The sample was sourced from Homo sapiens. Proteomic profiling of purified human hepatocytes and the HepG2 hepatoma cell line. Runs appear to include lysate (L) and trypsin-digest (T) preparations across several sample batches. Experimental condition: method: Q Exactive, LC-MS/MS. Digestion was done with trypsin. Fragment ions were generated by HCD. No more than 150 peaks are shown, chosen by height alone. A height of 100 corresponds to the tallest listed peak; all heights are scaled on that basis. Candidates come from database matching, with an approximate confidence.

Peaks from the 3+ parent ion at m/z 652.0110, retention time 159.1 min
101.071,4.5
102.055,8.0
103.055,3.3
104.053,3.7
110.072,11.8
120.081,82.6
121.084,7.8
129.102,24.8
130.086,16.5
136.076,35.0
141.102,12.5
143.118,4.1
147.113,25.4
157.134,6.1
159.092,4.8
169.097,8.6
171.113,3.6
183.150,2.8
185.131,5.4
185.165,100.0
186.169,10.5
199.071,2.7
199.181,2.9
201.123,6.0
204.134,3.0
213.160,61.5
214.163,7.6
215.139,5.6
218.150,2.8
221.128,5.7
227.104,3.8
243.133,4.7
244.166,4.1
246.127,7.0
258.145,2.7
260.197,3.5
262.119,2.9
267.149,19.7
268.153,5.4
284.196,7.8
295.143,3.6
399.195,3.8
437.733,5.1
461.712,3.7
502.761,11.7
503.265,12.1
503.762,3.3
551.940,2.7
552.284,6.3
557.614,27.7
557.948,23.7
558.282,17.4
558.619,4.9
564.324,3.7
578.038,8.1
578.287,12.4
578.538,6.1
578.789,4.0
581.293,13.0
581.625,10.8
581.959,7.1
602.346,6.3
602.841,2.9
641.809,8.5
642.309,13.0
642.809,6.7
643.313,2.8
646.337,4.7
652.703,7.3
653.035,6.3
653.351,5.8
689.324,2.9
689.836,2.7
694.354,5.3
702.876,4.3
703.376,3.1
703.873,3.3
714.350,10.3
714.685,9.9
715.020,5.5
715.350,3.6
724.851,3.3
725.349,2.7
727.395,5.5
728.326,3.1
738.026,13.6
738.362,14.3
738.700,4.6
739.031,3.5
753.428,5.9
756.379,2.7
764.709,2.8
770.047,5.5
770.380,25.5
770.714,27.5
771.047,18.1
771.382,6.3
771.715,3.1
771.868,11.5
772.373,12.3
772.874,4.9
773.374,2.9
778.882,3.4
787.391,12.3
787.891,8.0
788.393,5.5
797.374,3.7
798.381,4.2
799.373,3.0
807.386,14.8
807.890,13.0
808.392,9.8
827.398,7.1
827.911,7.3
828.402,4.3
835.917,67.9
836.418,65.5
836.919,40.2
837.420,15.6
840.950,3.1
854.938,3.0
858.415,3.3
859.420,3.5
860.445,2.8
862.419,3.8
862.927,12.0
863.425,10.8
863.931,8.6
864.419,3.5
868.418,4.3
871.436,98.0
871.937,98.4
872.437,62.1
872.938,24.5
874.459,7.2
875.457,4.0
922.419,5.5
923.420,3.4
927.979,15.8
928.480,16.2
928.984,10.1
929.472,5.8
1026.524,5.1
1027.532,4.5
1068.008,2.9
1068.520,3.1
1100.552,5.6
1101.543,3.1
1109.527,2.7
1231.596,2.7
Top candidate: VIAPWRMPEFYNRFK, 0.99
Modifications: none
Chemical formula: C94H136N24O20S
Theoretical neutral mass: 1953.0083 Da
Explained intensity: 67%
Protein: Argininosuccinate synthase (ASS1, P00966)
Stretches of unproven order: P8-E9, N12-F14
Matched peaks: 147.113 (y1), 564.324 (y4), 727.395 (y5), 874.459 (y6), 437.733 (y6 2+), 1100.552 (y8), 1231.596 (y9), 694.354 (y10 2+), 787.391 (y11 2+), 835.917 (y12 2+), 557.614 (y12 3+), 871.436 (y13 2+), 581.293 (y13 3+), 927.979 (y14 2+), 213.160 (b2), 284.196 (b3), 129.102 (y1-H2O), 130.086 (y1-NH3), 778.882 (y11-NH3 2+), 827.398 (y12-NH3 2+), 862.927 (y13-NH3 2+), 185.165 (a2), 646.337 (prec-NH3 3+), 141.102 (internal AP-CO), 157.134 (internal IA-CO), 169.097 (internal AP), 185.131 (internal IA), 227.104 (internal PE), 797.374 (internal PWRMPE), 102.055 (immonium E), 104.053 (immonium M), 120.081 (immonium F), 136.076 (immonium Y), 159.092 (immonium W), 121.084 (immonium F 13C), 186.169 (a2 13C), 214.163 (b2 13C), 557.948 (y12 3+ 13C), 558.282 (y12 3+ 13C2), 558.619 (y12 3+ 13C3), 581.625 (y13 3+ 13C), 581.959 (y13 3+ 13C2), 787.891 (y11 2+ 13C), 788.393 (y11 2+ 13C2), 836.418 (y12 2+ 13C), 836.919 (y12 2+ 13C2), 837.420 (y12 2+ 13C3), 863.425 (y13-NH3 2+ 13C), 863.931 (y13-NH3 2+ 13C2), 871.937 (y13 2+ 13C), 872.437 (y13 2+ 13C2), 872.938 (y13 2+ 13C3), 875.457 (y6 13C), 928.480 (y14 2+ 13C), 928.984 (y14 2+ 13C2)